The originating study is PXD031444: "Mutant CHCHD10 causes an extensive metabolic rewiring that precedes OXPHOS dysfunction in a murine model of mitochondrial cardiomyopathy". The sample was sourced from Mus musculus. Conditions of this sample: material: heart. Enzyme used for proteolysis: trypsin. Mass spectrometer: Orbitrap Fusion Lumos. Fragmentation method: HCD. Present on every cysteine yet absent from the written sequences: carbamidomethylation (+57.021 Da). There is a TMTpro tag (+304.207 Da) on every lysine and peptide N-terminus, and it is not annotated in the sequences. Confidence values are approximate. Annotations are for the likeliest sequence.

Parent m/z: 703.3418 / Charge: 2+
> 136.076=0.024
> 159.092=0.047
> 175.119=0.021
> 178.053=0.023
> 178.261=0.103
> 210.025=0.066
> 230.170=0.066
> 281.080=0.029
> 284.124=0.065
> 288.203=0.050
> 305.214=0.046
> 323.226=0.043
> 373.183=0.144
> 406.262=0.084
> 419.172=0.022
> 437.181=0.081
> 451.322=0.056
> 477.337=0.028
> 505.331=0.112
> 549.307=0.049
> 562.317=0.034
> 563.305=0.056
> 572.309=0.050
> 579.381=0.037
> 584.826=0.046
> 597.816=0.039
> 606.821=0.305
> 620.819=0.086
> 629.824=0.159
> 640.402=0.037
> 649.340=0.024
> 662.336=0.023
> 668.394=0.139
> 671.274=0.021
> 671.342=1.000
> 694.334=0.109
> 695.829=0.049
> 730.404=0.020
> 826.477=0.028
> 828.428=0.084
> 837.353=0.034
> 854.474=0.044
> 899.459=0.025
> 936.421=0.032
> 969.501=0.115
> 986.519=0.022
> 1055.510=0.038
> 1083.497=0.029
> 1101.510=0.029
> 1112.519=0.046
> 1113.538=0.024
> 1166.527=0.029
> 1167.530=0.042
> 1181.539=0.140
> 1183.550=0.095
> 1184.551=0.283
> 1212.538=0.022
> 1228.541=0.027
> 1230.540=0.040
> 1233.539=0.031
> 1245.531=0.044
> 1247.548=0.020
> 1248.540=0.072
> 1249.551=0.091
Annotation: 136.08 immonium Y, 159.09 immonium W, 281.08 y2, 305.21 tag ion, 373.18 y3-CH4SO, 406.26 b1, 419.17 y3-H2O, 437.18 y3, 477.34 a2, 505.33 b2, 563.31 b6++, 620.82 b7++, 640.40 a3, 668.39 b3, 671.34 precursor-CH4SO++, 694.33 precursor-H2O++, 826.48 a4, 837.35 y6-CH4SO, 854.47 b4, 936.42 y7-CH4SO, 969.50 b5
Candidate: TVYWDRDM(ox) (near certain, 99%)
Modified residues: oxidation on M8
Chemical formula: C56[13C]7H93N13[15N]2O19S
Share of listed intensity explained: 47%
Bonds covered: 7 of 7
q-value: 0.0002
Source protein: Beta-2-microglobulin (B2m, P01887)
Location: 112-119
Precursor neutral mass: 1404.669 Da